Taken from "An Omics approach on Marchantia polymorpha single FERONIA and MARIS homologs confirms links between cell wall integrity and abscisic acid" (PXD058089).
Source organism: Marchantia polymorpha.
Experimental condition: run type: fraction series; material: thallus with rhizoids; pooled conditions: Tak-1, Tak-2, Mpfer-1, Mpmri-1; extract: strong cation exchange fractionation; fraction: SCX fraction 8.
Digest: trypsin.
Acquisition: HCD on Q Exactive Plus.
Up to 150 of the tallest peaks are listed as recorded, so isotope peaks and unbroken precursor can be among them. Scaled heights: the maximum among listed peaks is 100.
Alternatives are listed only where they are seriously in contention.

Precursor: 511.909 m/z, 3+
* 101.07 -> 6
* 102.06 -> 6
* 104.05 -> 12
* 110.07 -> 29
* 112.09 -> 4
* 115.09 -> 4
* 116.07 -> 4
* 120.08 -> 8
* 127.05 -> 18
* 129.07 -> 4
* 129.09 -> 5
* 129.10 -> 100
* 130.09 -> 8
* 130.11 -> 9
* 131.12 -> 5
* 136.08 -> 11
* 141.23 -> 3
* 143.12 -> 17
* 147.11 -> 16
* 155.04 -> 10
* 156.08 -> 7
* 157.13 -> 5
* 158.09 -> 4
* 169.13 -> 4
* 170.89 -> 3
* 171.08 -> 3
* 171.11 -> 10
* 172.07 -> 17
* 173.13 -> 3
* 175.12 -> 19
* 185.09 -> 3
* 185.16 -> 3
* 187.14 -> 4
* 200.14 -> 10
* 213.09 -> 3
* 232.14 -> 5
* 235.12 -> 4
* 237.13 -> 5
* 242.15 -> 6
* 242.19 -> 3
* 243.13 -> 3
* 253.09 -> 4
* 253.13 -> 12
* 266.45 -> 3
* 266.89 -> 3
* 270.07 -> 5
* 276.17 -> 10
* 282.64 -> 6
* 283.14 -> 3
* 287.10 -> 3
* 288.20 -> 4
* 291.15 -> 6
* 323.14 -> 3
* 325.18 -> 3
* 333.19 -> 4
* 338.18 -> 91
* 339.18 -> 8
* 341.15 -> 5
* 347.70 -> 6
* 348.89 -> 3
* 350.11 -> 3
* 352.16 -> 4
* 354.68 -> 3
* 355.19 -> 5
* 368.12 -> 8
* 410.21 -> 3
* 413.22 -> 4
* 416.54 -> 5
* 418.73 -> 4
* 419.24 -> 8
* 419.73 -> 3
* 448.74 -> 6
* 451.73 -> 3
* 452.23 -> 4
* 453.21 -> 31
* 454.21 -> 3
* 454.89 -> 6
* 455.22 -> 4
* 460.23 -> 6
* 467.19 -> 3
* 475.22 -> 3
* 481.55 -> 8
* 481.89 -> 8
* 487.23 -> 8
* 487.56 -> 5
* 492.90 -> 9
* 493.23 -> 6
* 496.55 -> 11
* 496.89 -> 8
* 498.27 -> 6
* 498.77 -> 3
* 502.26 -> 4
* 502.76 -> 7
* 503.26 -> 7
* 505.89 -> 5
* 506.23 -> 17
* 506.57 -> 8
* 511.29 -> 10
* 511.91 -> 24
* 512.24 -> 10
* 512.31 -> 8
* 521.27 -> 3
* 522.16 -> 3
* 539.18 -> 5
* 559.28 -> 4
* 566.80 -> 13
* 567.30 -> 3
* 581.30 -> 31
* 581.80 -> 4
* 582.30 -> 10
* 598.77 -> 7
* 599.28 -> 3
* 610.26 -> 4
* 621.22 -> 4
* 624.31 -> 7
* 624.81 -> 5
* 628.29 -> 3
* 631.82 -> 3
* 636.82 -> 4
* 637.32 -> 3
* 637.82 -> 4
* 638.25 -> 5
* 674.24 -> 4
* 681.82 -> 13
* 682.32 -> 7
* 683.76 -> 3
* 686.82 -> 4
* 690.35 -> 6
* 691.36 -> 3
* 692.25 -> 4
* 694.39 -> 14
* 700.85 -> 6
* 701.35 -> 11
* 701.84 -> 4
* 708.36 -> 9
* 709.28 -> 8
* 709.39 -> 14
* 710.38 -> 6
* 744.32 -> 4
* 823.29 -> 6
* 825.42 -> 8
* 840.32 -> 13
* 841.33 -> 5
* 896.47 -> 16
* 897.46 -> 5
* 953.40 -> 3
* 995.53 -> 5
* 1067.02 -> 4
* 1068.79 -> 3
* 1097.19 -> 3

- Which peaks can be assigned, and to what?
  175.12 y1; 338.18 y2; 453.21 y3; 581.30 y4; 291.15 y4^2+; 694.39 y5; 347.70 y5^2+; 825.42 y6; 413.22 y6^2+; 896.47 y7; 448.74 y7^2+; 995.53 y8; 498.27 y8^2+; 566.80 y9^2+; 624.31 y10^2+; 416.54 y10^3+; 681.82 y11^2+; 454.89 y11^3+; 492.90 y12^3+; 172.07 b2; 287.10 b3; 539.18 b5; 638.25 b6; 840.32 b8; 953.40 b9; 598.77 b11^2+; 158.09 y1-NH3; 282.64 y4-NH3^2+; 155.04 b2-NH3; 270.07 b3-NH3; 522.16 b5-NH3; 621.22 b6-NH3; 692.25 b7-NH3; 823.29 b8-NH3; 610.26 a6; 506.23 prec-NH3^3+; 511.91 prec^3+; 143.12 VA-CO internal; 171.11 VA internal; 237.13 HV internal; 242.19 IK internal; 253.09 DH internal; 352.16 DHV internal; 368.12 DDH internal; 467.19 DDHV internal; 104.05 imm(M); 110.07 imm(H); 112.09 imm(R-NH3); 136.08 imm(Y); 283.14 y4-NH3^2+ 13C; 339.18 y2 13C; 454.21 y3 13C; 455.22 y11^3+ 13C; 498.77 y8^2+ 13C; 506.57 prec-NH3^3+ 13C; 512.24 prec^3+ 13C; 567.30 y9^2+ 13C; 599.28 b11^2+ 13C; 624.81 y10^2+ 13C; 682.32 y11^2+ 13C; 897.46 y7 13C

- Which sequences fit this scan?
  GNDDHVAMIKDYR, very strong